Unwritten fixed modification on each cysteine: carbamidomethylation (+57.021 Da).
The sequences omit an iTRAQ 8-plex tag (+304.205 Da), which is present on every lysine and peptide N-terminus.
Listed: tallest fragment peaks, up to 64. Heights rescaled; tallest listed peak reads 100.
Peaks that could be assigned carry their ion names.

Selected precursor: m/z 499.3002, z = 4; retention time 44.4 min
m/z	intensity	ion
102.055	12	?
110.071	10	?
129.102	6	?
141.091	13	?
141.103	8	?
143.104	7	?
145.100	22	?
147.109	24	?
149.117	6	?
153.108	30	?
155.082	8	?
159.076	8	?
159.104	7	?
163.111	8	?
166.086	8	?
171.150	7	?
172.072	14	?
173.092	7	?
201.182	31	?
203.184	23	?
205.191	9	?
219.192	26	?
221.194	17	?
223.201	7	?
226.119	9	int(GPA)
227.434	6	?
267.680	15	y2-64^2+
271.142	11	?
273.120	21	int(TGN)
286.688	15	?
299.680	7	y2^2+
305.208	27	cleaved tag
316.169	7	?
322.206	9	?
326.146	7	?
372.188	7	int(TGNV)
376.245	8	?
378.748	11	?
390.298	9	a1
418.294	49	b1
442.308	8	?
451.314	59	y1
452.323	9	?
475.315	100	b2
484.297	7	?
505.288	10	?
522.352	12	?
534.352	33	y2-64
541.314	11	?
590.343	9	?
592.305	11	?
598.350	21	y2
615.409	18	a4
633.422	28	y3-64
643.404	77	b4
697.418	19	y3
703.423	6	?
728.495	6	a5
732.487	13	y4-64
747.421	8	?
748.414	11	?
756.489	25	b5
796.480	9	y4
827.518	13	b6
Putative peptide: LGPALATGNVVVM(+15.99)K (99%)
PTMs: oxidation on M13
Elemental formula: C75[13C]14H156N22[15N]2O24S
Monoisotopic mass: 1993.1855 Da
Explained intensity: 53%
Bonds covered: 9 of 13
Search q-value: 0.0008
Source protein: aldehyde dehydrogenase (NAD(+)) (ALDH2, A0A8C2RNY7)
Residues: 199-212
Neutral mass: 1993.172 Da

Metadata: The sample was sourced from Capra hircus. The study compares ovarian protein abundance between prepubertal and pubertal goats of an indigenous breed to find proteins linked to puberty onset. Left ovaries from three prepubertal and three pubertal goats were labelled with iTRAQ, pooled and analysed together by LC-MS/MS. The proteins had been digested by trypsin. Data were collected on Q Exactive HF.